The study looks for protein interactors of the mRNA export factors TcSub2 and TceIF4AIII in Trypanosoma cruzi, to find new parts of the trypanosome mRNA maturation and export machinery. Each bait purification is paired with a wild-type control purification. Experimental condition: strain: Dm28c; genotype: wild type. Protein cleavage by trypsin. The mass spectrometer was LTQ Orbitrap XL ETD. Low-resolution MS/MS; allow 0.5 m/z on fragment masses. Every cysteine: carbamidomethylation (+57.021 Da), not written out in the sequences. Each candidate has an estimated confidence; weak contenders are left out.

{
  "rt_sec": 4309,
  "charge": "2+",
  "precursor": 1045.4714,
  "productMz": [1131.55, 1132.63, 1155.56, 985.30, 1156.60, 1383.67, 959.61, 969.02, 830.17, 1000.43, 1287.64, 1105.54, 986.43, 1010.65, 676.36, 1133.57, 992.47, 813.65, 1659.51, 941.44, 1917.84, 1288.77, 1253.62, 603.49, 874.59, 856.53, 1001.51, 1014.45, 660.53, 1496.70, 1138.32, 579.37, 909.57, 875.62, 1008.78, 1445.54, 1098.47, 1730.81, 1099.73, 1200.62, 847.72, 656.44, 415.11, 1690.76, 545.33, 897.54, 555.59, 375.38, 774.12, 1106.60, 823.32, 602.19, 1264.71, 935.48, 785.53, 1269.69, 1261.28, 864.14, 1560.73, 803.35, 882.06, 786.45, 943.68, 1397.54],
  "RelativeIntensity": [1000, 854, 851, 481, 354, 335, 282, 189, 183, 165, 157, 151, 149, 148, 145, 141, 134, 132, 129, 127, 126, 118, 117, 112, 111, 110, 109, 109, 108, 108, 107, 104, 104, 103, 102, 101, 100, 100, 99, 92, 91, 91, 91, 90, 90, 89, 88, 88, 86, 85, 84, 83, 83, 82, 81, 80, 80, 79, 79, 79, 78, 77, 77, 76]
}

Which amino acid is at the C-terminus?
H (histidine).

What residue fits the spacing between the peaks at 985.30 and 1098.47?
Difference 113.17, in line with leucine or isoleucine (L/I) (residue mass 113.08).

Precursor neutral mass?
2088.928 Da, where the mass equals 2 times (m/z − 1.00728).

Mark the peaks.
b(4)-NH3 415.11 | b(5) 579.37 | y(5)-NH3 676.36 | y(13)²⁺ 830.17 | y(6) or y(14)-H2O²⁺ 856.53 | b(8) 935.48 | y(7) 985.30 | y(7)+i 986.43 | b(9) 992.47 | y(8) 1098.47 | b(10) 1105.54 | b(10)+i 1106.60 | y(9) 1155.56 | y(9)+i 1156.60 | y(11) 1383.67 | b(12) 1397.54 | b(13) 1560.73 | b(16)-NH3 1917.84

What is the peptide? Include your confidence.
1. NDMAFQDIGIEYYQFVH, 0.99

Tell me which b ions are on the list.
b5, b8, b9, b10, b12 and b13.

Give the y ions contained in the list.
y7, y8, y9, y11 and y13.

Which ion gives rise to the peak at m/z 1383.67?
mz=1383.67; ion=y(11); description=the last 11 residues (DIGIEYYQFVH), charge 1+